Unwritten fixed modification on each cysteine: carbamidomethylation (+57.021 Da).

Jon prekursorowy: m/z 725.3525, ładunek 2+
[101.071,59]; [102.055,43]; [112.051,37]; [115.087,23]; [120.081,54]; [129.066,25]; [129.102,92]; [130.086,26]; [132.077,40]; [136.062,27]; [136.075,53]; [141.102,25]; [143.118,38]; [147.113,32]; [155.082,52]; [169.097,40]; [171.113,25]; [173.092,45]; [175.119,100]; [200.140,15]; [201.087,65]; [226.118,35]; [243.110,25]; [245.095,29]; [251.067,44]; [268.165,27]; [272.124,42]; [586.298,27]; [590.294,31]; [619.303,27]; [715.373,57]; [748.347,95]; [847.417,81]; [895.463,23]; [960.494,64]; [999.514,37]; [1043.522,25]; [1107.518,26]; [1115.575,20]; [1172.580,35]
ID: AEAAM[+15.9949]LVETVEDR
Confidence: strong
Modifications: oxidation on M5 | Elemental formula: C59H100N16O24S | Explained intensity: 34% | Source protein: Uncharacterized protein (D9Q98_010198, A0A9D4TN84) | Residues: 675-687 | Residues the ladder does not order: A1-E2, A4-M5, T9-D12
Interpreted peaks: 102.055 = imm(E), 173.092 = a(2)+, 175.119 = y(1)+, 201.087 = b(2)+, 272.124 = b(3)+, 619.303 = y(5)+, 748.347 = y(6)+, 847.417 = y(7)+, 960.494 = y(8)+

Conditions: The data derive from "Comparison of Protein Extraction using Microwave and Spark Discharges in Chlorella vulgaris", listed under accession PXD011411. The sample under study is from Chlorella vulgaris. Recorded for this sample: material: whole cells; treatment: spark discharge; extract: pellet; time: directly processed. Peptides were generated by digestion with trypsin. Acquisition details: instrument Q Exactive, fragmentation HCD.